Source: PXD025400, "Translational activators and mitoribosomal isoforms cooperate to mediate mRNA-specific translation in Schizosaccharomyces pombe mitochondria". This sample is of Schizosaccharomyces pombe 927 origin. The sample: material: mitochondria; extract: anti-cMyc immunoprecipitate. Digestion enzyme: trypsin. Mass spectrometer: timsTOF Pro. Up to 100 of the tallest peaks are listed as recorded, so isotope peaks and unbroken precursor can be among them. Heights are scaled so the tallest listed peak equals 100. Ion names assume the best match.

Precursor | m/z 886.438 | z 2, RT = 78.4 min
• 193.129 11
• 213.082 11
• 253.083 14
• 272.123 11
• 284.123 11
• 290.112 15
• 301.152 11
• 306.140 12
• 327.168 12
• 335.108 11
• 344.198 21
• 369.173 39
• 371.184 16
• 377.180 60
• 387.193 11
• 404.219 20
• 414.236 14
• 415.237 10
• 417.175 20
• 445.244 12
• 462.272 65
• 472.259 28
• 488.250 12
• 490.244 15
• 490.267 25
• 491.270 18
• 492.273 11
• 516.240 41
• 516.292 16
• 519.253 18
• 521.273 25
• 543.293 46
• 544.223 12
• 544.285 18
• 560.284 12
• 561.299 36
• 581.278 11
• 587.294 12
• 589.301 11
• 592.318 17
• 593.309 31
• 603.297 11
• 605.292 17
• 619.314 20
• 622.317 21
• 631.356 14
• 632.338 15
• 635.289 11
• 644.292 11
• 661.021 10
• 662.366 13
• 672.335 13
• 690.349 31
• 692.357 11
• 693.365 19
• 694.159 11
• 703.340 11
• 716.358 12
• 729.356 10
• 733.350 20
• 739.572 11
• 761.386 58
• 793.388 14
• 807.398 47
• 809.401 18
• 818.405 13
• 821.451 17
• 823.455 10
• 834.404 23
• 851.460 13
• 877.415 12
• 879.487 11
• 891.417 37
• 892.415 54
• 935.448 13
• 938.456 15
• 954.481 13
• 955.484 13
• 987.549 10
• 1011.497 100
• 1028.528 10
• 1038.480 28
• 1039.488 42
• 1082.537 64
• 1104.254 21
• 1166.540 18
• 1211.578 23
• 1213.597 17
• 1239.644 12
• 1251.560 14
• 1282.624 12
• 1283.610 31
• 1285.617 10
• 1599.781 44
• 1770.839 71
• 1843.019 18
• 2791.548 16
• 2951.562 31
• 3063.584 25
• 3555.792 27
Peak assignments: 272.123: int. AEA; 377.180: b4+; 462.272: a5+; 472.259: b5-H2O+; 490.267: b5+; 521.273: y4+; 543.293: b6-H2O+; 561.299: b6+; 592.318: y5+; 672.335: b7-H2O+; 690.349: b7+; 693.365: y6+; 761.386: b8+; 807.398: y7+; 818.405: b9+; 954.481: y8+; 955.484: y8+ isotope; 1011.497: y9+; 1082.537: y10+; 1211.578: y11+; 1282.624: y12+; 1599.781: y15+
Interpretation: ATFGLAEAGFNTAC[Carbamidomethyl]ITK
Conf.: 0.99
Mods: carbamidomethylation on C14
Cleavages seen: 11 of 16
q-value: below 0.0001
From protein: Probable succinate dehydrogenase [ubiquinone] flavoprotein subunit, mitochondrial (sdh1, Q9UTJ7)
Position in protein: 69-85
Measured neutral mass: 1770.861 Da
Order not shown by the fragments: A1-T2, F3-G4, C14-K17
Looks chimeric with: EVASFAQFGSDLDAGTR (2+, m/z 885.92): 519.253: y5+; 605.292: b6+; 632.338: y6+; 733.350: b7+; 834.404: y8+; 891.417: y9+